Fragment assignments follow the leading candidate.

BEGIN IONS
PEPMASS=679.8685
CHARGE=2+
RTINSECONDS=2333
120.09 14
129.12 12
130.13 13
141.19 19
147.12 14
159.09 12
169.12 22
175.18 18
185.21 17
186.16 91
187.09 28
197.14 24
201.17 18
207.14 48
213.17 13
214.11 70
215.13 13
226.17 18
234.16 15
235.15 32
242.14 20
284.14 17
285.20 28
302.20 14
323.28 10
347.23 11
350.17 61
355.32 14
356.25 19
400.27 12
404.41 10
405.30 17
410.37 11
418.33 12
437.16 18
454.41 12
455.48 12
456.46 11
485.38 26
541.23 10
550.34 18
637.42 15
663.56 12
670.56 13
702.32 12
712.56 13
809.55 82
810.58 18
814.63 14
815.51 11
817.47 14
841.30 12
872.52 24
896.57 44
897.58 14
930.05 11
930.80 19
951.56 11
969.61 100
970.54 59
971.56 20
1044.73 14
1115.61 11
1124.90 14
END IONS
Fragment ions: 120.09: imm F | 129.12: y1-H2O | 130.13: y1-NH3 | 147.12: y1 | 207.14: a2 | 235.15: b2 | 242.14: y2-H2O | 350.17: b3 | 356.25: y3-H2O | 405.30: y7(2+) | 550.34: b5 | 712.56: y6 | 809.55: y7 | 810.58: y7 13C | 872.52: b8 | 896.57: y8 | 897.58: y8 13C
Top candidate: SFDISPPQINIK (almost certain)
Modifications: none | Chemical formula: C62H99N15O19 | Precursor mass error: -1.3 ppm | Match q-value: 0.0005 | Protein: 2,3-bisphosphoglycerate-dependent phosphoglycerate mutase (gpmA, P57390) | Protein positions: 118-129 | Residues the ladder does not order: S1-F2, P7-Q8, I9-I11

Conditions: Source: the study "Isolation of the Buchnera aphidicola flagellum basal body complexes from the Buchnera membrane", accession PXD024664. The sample was taken from Buchnera aphidicola str. APS (Acyrthosiphon pisum). Conditions of this sample: strain: APS (symbiont of Acyrthosiphon pisum); material: Buchnera cells isolated from pea aphids; host: Acyrthosiphon pisum line LSR1, 4th instar. Digestion of the proteins employed trypsin. The instrument used was Orbitrap Fusion. Expect fragment mass errors of up to 0.5 m/z.